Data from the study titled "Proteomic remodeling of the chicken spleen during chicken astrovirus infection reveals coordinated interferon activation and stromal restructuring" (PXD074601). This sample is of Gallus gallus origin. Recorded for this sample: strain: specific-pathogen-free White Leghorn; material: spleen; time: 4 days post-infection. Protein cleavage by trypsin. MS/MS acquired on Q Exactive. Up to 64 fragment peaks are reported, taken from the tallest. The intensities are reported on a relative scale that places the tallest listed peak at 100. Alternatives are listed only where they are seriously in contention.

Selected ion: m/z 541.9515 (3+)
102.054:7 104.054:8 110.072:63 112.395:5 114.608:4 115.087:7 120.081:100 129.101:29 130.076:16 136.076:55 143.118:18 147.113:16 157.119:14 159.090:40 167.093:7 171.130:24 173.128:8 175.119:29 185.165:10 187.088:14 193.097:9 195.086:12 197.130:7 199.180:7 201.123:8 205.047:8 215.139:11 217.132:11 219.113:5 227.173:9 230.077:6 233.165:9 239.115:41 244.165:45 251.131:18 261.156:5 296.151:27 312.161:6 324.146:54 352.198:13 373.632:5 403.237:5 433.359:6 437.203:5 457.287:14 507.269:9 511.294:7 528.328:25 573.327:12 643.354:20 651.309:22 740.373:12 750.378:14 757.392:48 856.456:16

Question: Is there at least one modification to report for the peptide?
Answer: No, none.

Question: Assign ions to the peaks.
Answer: 110.07 = imm. H | 120.08 = imm. F | 129.10 = y1-H2O+ | 147.11 = y1+ | 159.09 = imm. W | 173.13 = internal TV-CO | 201.12 = internal TV | 230.08 = internal ND | 244.17 = y2+ | 296.15 = a2+ | 324.15 = b2+ | 457.29 = y4+ | 511.29 = y5-NH3+ | 528.33 = y5+ | 643.35 = y6+ | 651.31 = b5-H2O+ | 740.37 = y7-NH3+ | 750.38 = b6-H2O+ | 757.39 = y7+ | 856.46 = y8+

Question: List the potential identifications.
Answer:
1. HWPFTVVNDAGRPK 0.99